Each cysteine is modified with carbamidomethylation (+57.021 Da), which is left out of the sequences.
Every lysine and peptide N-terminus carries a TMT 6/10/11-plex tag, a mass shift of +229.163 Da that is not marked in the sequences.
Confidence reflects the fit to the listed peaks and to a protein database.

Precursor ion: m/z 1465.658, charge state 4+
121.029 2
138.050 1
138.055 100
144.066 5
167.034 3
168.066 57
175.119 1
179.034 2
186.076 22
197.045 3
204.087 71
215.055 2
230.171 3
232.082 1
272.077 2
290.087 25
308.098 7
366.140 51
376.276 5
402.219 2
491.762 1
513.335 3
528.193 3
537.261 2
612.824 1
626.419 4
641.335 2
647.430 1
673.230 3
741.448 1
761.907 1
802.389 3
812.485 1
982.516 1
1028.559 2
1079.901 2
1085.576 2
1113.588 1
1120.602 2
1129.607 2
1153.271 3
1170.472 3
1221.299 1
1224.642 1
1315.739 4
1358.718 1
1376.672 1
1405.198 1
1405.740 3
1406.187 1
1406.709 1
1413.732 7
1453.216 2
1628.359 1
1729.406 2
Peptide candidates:
* GDTHTQILEGLQFNLTQTSEADIHK with an N-glycan of about 2604 Da, composition not settled, taking the precursor as the M+1 isotope peak (prob. 90%)
Neutral mass: 5858.603 Da
What each peak is:
- 376.276: y1
- 513.335: y2
- 626.419: y3
- 741.448: y4
- 812.485: y5
- 1028.559: y7
- 1129.607: y8
- 1358.718: y10
- 402.219: b2
- 982.516: b7
- 491.762: b7^2
- 1224.642: b9
- 612.824: b9^2
- 641.335: b10^2
- 761.907: b12^2
- 138.055: ox HexNAc fragment
- 144.066: ox HexNAc fragment
- 168.066: ox HexNAc-2H2O
- 186.076: ox HexNAc-H2O
- 204.087: ox HexNAc
- 366.140: ox HexHexNAc
- 528.193: ox Hex2HexNAc
- 1085.576: Y0^3
- 1153.271: Y1^3
- 1729.406: Y1^2
- 230.171: cleaved tag

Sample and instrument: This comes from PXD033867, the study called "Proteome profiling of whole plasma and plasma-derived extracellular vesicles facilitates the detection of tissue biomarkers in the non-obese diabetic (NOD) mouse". Sample organism: Mus musculus. Sample conditions: strain: NOD; fraction: HiRIEF fraction 02. Digestion of the proteins employed trypsin. Instrument = Q Exactive HF; fragmentation = HCD.